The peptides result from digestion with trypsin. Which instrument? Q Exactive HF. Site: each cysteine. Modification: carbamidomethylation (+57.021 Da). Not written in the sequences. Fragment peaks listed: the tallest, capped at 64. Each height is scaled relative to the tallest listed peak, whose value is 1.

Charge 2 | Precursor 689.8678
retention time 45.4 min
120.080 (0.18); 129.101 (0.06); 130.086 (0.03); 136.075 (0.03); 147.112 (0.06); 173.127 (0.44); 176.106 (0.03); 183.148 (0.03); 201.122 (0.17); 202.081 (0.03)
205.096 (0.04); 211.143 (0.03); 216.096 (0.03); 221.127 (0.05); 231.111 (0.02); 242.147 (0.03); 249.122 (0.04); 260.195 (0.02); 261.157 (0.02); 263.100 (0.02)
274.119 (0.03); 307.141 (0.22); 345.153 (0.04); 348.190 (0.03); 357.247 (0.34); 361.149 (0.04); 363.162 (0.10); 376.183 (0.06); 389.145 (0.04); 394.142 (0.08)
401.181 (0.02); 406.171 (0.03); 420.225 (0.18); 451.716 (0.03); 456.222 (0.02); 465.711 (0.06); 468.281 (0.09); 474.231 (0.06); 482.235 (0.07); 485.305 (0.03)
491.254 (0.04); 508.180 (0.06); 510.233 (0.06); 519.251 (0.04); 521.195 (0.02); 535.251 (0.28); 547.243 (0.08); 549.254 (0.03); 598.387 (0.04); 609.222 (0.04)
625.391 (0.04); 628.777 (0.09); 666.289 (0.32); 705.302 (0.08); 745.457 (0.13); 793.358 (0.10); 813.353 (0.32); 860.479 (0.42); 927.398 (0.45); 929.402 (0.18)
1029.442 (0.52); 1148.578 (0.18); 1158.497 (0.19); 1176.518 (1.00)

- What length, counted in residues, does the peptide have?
  Peptide length = 12 residues.

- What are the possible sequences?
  {"FGSNIDFLQPLK": 0.99}

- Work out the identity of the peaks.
  147.11 -> y1 +K, 260.20 -> y2 +L, 357.25 -> y3 +P, 485.31 -> y4 +Q, 598.39 -> y5 +L, 745.46 -> y6 +F, 860.48 -> y7 +D, 205.10 -> b2 +FG, 406.17 -> b4 +SN, 519.25 -> b5 +I, 129.10 -> y1-H2O, 130.09 -> y1-NH3, 468.28 -> y4-NH3, 274.12 -> b3-H2O, 389.15 -> b4-NH3, 376.18 -> internal-IDF, 120.08 -> imm F
Probably mixed in: TVFTNFMDLCK, charge 2, m/z 688.32; its peaks: 201.12 -> b2, 307.14 -> y2, 348.19 -> b3, 420.23 -> y3, 535.25 -> y4, 666.29 -> y5, 813.35 -> y6, 927.40 -> y7